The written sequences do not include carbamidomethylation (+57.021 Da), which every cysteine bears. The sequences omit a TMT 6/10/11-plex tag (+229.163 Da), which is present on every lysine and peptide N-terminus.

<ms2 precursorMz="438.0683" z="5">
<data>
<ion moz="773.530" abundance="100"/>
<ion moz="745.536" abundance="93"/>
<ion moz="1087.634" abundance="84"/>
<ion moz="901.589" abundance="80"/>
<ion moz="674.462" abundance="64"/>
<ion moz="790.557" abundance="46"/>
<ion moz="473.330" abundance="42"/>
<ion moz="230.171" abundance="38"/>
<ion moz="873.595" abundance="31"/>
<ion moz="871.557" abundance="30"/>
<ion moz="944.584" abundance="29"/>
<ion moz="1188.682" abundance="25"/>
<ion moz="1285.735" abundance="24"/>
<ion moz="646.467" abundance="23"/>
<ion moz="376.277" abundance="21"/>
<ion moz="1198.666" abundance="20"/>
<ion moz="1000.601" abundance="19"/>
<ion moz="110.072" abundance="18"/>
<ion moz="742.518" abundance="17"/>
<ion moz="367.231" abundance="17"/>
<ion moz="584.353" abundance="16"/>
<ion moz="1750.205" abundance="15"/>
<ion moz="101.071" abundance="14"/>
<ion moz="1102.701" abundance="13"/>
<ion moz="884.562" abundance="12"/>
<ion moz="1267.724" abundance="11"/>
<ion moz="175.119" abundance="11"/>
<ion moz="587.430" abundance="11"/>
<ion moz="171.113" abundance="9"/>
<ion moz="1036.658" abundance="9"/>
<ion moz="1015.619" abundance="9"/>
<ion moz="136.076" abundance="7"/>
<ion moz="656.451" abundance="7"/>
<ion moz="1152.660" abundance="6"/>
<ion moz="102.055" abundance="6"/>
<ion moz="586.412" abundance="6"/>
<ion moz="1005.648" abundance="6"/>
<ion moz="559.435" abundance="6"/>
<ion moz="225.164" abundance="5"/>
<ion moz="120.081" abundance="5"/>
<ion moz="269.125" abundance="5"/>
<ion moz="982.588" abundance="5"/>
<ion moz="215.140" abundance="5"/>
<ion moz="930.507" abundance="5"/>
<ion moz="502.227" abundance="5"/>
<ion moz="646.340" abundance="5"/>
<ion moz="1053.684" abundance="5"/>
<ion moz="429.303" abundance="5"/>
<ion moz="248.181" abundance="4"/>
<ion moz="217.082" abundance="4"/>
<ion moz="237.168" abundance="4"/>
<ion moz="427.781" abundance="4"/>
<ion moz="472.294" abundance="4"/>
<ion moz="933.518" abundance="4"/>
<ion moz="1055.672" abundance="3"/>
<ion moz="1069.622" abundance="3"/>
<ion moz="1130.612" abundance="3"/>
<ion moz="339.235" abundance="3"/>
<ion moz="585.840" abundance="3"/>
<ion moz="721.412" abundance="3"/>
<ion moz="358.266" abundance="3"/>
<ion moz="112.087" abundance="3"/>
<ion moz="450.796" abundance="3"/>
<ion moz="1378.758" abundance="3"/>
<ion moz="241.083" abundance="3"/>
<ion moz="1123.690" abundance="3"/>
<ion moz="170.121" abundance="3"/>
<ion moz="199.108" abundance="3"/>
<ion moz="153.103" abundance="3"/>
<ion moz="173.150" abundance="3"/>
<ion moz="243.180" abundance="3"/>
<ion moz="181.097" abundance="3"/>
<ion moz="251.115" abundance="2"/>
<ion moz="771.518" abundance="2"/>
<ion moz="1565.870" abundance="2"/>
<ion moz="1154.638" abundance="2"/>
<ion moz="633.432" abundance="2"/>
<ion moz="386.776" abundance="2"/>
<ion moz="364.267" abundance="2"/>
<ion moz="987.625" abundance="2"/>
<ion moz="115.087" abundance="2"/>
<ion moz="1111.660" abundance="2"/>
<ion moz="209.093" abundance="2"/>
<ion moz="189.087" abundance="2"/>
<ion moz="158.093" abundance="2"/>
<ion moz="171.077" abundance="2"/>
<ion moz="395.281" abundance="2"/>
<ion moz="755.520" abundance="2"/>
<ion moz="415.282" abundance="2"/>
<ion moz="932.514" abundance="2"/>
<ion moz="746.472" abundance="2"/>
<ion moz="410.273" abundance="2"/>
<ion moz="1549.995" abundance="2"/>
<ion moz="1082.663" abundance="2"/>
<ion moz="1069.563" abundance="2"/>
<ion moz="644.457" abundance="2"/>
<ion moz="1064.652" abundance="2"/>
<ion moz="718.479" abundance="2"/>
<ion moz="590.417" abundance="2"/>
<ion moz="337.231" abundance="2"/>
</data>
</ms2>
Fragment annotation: 376.277 [y1 +K]; 473.330 [y2 +P]; 237.168 [y2 2+]; 586.412 [y3 +I]; 742.518 [y4 +R]; 871.557 [y5 +E]; 1000.601 [y6 +E]; 1087.634 [y7 +S]; 1188.682 [y8 +T]; 1285.735 [y9 +P]; 587.430 [b1 +K]; 674.462 [b2 +S]; 773.530 [b3 +V]; 901.589 [b4 +Q]; 358.266 [y1-H2O]; 982.588 [y6-H2O]; 1069.622 [y7-H2O]; 585.840 [y8-H2O 2+]; 1267.724 [y9-H2O]; 656.451 [b2-H2O]; 755.520 [b3-H2O]; 884.562 [b4-NH3]; 1082.663 [b6-NH3]; 559.435 [a1]; 646.467 [a2]; 745.536 [a3]; 873.595 [a4]; 171.077 [internal TS-H2O]; 171.113 [internal PT-CO]; 181.097 [internal PT-H2O]; 189.087 [internal TS]; 199.108 [internal PT]; 217.082 [internal SE]; 502.227 [internal SEER]; 101.071 [immonium Q]; 102.055 [immonium E]; 112.087 [immonium R-NH3]; 230.171 [tag ion]
Proposed peptide: KSVQPTSEERIPK (0.99)
Mods: only the fixed ones | Molecular formula: C88[13C]12H171N22[15N]3O28 | Theoretical neutral mass: 2185.3039 Da | Mass error: +0.6 ppm | Explained intensity: 69% | Source protein: Septin-9 (SEPTIN9, Q9UHD8) | Location: 326-338 | Taxon: Homo sapiens | Observed mass: 2185.305 Da

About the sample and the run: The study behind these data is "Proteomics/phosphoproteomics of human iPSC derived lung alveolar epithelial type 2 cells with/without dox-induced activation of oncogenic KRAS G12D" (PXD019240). organism=Homo sapiens. Recorded for this sample: strain: iPSC line with NKX2-1 GFP and SFTPC tdTomato reporters; material: iPSC-derived alveolar epithelial type 2 cells; genotype: doxycycline-inducible KRAS G12D in AAVS1; extract: whole proteome; tmt mix: doxycycline vs vehicle. The proteins had been digested by trypsin. Measured on Q Exactive HF-X. Fragment peaks have been charge-reduced to 1+ wherever their charge could be determined.